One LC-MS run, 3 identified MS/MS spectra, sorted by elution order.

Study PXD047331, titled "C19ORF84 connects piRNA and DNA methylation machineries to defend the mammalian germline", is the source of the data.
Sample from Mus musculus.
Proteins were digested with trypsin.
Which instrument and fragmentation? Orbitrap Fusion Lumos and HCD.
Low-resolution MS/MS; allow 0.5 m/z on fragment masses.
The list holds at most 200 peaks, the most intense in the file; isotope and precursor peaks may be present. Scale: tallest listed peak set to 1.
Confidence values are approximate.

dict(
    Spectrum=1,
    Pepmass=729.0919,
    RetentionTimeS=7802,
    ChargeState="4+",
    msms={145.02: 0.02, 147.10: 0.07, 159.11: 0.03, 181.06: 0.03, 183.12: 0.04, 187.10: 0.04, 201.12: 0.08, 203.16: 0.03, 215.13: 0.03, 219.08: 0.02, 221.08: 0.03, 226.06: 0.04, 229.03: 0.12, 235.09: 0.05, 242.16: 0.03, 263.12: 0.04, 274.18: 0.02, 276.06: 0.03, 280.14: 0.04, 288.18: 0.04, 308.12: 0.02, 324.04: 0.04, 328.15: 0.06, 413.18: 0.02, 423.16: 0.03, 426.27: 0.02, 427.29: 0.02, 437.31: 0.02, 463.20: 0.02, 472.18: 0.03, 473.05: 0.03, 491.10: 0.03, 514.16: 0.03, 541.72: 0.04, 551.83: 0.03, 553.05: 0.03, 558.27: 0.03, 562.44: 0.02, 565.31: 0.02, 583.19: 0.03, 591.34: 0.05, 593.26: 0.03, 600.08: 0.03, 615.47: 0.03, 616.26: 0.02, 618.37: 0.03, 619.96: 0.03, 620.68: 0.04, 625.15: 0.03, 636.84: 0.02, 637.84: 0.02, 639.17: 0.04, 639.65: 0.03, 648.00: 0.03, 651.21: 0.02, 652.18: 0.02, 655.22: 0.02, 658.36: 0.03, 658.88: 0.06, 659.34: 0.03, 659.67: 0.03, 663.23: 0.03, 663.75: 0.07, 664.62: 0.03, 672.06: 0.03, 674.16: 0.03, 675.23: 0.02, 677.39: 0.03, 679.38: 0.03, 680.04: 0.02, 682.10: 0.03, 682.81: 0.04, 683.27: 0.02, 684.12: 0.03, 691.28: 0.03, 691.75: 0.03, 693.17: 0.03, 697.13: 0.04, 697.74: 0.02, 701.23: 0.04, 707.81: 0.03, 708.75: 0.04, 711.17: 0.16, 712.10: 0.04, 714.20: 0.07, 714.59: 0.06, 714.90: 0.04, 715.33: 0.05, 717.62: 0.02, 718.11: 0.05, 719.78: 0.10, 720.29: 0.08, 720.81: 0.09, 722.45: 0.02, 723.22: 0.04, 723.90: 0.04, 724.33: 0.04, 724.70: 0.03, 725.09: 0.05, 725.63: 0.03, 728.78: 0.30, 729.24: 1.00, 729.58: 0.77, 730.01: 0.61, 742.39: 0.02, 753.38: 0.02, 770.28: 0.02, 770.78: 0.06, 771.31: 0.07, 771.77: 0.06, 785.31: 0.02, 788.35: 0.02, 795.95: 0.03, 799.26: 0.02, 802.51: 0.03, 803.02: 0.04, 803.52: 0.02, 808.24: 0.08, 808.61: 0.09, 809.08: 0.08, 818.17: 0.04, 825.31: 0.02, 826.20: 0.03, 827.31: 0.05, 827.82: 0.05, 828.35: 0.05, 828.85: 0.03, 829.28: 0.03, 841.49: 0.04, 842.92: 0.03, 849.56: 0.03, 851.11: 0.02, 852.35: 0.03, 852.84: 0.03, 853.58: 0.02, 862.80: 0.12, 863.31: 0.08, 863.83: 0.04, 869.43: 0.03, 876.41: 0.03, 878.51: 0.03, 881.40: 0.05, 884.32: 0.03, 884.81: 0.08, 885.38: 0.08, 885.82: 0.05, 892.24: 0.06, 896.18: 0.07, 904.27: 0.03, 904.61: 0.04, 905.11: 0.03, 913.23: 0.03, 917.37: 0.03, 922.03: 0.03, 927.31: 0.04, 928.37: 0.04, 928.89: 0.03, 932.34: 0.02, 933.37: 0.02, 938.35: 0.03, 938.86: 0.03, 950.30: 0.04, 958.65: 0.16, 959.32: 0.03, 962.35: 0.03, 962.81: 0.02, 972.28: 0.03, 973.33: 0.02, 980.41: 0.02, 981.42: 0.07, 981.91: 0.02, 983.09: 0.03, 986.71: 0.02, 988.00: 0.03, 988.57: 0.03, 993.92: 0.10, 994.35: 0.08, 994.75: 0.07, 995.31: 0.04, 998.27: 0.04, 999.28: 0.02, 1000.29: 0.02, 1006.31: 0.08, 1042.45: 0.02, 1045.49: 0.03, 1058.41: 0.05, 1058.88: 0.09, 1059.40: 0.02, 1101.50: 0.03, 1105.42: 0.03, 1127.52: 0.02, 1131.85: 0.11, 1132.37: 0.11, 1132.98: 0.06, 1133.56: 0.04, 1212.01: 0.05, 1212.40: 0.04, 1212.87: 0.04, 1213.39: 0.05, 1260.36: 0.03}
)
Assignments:
m/z 147.10: y1
m/z 276.06: y2
m/z 714.20: y12(2+)
m/z 771.31: y13(2+)
m/z 827.82: y14(2+)
m/z 884.81: y15(2+)
m/z 958.65: y16(2+)
m/z 993.92: y17(2+)
m/z 1058.88: y18(2+)
m/z 1132.37: y19(2+)
m/z 1212.01: y20(2+)
m/z 808.61: y20(3+)
m/z 229.03: b2
m/z 328.15: b3
m/z 651.21: b5
m/z 927.31: b7
m/z 201.12: a2
Candidate peptides: {"LDVYC[+57.0215]FEAFDLLTSHHM[+15.9949]LTAQEEK": "99%"}
Molecular formula: C129H193N31O42S2 | Calculated mass: 2912.3361 Da | Matched intensity: 12% | Protein: Cell division cycle protein 16 homolog (Cdc16, Q8R349) | Measured neutral mass: 2912.338 Da

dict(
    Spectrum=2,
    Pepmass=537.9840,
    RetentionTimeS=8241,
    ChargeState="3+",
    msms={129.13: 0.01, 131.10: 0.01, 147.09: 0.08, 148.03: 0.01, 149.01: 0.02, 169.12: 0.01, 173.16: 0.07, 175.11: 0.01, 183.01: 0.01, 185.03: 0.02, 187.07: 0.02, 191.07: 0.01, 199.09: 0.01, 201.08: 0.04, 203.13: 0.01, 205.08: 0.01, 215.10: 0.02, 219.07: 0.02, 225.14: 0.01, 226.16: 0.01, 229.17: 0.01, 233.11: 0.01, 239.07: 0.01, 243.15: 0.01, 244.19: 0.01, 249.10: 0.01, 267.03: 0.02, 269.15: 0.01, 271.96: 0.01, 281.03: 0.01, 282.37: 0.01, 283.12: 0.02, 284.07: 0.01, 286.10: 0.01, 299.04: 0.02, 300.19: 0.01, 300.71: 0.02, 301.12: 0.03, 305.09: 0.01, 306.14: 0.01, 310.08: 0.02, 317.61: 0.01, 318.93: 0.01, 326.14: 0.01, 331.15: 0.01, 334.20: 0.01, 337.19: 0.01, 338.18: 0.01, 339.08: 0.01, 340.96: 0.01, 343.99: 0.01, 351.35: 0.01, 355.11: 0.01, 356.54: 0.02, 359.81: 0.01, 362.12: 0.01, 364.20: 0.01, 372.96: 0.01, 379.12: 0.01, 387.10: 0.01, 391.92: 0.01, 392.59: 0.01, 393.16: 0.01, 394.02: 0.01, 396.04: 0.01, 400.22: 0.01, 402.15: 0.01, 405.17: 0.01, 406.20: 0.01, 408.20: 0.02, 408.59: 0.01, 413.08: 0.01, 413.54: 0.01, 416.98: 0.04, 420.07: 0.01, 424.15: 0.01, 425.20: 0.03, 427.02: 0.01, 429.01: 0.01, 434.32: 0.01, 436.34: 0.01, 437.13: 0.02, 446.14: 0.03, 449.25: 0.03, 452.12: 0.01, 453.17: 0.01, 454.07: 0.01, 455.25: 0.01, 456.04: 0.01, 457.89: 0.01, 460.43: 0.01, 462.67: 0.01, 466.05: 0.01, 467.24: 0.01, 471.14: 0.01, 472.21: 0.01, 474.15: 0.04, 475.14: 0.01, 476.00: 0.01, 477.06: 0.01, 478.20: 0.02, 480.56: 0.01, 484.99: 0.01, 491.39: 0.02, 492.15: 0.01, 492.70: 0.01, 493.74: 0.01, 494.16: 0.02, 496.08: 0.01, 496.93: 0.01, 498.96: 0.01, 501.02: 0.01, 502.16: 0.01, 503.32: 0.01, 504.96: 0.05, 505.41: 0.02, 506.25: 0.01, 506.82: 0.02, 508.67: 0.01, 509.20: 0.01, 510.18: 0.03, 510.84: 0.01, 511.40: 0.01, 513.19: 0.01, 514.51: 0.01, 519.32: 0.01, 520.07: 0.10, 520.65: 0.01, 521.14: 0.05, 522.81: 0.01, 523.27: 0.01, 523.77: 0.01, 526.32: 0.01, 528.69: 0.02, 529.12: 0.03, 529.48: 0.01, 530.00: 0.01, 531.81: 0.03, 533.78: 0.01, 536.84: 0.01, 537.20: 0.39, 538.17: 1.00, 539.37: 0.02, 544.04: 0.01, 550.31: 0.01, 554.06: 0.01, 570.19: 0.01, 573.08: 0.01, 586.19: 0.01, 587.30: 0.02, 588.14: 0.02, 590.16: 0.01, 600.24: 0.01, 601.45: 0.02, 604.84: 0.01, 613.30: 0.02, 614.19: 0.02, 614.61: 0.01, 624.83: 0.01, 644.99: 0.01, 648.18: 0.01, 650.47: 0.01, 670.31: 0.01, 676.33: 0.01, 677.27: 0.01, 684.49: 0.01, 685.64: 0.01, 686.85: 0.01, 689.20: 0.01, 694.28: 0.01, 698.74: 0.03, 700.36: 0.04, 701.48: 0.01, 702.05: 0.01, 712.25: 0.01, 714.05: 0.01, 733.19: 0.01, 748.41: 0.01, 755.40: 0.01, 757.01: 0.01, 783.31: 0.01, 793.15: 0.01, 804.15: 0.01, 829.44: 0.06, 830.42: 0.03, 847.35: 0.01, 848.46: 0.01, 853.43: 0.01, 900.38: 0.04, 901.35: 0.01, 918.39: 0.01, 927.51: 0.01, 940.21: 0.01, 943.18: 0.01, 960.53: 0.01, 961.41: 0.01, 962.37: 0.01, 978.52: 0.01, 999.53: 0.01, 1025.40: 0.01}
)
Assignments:
m/z 147.09: y1
m/z 474.15: y4
m/z 587.30: y5
m/z 700.36: y6
m/z 829.44: y7
m/z 900.38: y8
m/z 999.53: y9
m/z 201.08: b2
m/z 613.30: b6
m/z 712.25: b7
m/z 783.31: b8
m/z 1025.40: b10
m/z 183.01: b2-H2O
m/z 173.16: a2
m/z 286.10: a3
m/z 475.14: y4 M+1
m/z 701.48: y6 M+1
m/z 830.42: y7 M+1
m/z 901.35: y8 M+1
Candidate peptides: {"SILNANVAELLVVEK": "99%"}
Molecular formula: C72H126N18O23 | Calculated mass: 1610.9243 Da | Matched intensity: 13% | Protein: Dimethyladenosine transferase 1, mitochondrial (Tfb1m, Q8JZM0) | Measured neutral mass: 1610.930 Da

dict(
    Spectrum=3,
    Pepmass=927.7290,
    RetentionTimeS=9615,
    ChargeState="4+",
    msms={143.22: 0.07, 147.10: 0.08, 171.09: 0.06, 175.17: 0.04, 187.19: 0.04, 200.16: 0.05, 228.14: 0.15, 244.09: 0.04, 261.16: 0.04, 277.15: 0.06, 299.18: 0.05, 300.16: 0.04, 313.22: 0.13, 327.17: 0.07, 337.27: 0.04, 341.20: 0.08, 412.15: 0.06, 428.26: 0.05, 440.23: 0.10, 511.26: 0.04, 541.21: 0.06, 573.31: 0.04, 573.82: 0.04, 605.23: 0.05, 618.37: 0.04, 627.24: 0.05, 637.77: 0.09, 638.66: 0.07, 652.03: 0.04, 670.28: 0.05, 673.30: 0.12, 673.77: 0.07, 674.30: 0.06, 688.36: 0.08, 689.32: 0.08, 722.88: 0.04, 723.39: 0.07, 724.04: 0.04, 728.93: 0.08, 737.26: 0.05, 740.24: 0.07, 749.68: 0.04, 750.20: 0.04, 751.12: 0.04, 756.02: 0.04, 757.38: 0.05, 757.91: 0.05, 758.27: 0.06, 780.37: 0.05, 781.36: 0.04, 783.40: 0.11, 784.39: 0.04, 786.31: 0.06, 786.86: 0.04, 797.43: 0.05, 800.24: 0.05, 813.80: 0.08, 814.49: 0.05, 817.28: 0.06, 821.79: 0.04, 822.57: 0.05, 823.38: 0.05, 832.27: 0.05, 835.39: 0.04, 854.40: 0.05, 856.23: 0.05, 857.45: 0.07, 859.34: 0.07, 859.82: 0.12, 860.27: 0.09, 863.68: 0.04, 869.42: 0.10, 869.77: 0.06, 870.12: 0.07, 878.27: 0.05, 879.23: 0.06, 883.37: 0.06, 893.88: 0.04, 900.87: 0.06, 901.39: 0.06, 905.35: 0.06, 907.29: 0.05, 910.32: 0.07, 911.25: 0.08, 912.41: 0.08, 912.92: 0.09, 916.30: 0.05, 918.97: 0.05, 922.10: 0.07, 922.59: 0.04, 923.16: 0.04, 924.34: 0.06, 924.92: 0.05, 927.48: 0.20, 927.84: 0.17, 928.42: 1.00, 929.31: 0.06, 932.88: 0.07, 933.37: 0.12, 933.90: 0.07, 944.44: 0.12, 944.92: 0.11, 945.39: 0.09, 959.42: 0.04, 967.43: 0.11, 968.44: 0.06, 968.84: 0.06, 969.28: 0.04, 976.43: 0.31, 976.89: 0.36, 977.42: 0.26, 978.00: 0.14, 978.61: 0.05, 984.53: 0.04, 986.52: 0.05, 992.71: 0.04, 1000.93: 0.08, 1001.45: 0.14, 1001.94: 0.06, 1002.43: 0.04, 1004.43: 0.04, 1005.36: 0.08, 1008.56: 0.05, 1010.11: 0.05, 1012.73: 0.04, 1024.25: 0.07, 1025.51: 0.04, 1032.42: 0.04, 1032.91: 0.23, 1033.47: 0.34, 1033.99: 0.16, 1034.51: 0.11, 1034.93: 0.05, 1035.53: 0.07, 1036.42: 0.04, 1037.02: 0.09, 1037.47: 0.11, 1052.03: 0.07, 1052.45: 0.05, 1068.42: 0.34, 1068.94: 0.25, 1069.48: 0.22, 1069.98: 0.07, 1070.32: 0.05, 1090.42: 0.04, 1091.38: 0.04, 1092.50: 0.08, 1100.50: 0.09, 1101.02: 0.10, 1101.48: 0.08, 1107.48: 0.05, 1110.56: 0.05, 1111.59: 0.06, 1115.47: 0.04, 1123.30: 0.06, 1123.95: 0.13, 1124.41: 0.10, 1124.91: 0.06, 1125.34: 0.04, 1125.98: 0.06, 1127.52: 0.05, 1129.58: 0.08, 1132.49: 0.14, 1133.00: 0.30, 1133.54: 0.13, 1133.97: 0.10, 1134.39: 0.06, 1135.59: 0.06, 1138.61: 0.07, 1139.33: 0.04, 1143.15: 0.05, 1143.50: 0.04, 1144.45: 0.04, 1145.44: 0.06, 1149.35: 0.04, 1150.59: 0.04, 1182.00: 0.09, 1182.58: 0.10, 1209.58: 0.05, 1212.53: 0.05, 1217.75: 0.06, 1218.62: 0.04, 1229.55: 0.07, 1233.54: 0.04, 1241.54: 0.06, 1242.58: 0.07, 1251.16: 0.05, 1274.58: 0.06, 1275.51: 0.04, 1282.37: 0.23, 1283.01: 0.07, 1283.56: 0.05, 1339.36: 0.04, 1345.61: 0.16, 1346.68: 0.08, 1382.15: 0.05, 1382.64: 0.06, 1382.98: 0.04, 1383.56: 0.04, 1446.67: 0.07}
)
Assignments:
m/z 147.10: y1
m/z 627.24: y5
m/z 783.40: y6
m/z 976.89: y16(2+)
m/z 1033.47: y17(2+)
m/z 1068.42: y18(2+)
m/z 1133.00: y19(2+)
m/z 1282.37: y22(2+)
m/z 171.09: b2
m/z 228.14: b3
m/z 341.20: b4
m/z 440.23: b5
m/z 541.21: b6
m/z 688.36: b7
m/z 1274.58: b12
m/z 1345.61: b13
m/z 822.57: b16(2+)
m/z 200.16: a3
m/z 784.39: y6 M+1
m/z 1275.51: b12 M+1
m/z 1346.68: b13 M+1
Candidate peptides: {"GIGIVTFEQSIEAVQAISM[+15.9949]FNGQLLFDRPM[+15.9949]HVK": "99%"}
Molecular formula: C166H263N43O49S2 | Calculated mass: 3706.8851 Da | Matched intensity: 17% | Protein: Heterogeneous nuclear ribonucleoprotein M (Hnrnpm, Q9D0E1) | Measured neutral mass: 3706.887 Da